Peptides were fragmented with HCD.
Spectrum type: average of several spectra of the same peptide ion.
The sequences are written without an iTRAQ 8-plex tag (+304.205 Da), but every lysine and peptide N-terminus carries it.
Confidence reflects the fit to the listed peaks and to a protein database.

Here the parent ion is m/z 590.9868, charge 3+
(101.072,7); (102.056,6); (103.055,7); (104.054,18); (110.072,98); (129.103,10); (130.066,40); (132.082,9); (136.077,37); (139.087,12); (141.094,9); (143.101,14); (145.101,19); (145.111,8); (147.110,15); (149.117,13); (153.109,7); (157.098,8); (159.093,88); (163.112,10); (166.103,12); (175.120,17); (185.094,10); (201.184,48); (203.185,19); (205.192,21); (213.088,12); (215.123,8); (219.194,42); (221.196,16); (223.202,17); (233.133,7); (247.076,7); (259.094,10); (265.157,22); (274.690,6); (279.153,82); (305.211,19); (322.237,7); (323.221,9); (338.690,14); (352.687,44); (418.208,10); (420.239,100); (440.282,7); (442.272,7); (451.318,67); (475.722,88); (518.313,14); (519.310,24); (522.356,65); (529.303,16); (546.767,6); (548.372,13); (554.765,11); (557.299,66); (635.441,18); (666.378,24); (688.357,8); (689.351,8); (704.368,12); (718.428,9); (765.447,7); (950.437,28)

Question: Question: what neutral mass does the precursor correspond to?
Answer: Neutral mass: 1769.939 Da; formula: (m/z − 1.00728) × 3.

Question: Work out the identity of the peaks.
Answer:
451.318: y1+ +K
522.356: y2+ +A
635.441: y3+ +L
420.239: b1+ +D
557.299: b2+ +H
279.153: b2++
704.368: b3+ +F
352.687: b3++
418.208: b4++ +M
950.437: b5+ +D
475.722: b5++
529.303: a2+
247.076: internal MD
104.054: Imm-M
110.072: Imm-H
159.093: Imm-W
305.211: intact tag

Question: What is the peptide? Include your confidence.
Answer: DHFMDWLAK
Est. probability: 99%

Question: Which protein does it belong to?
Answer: Formate acetyltransferase 1 (pflB, P09373), residues 481 to 489.

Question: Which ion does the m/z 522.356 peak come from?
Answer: For m/z 522.356, the assignment is y2+: the last 2 residues (AK), charge 1+.

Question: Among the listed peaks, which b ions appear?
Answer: b1, b2, b3, b4 and b5.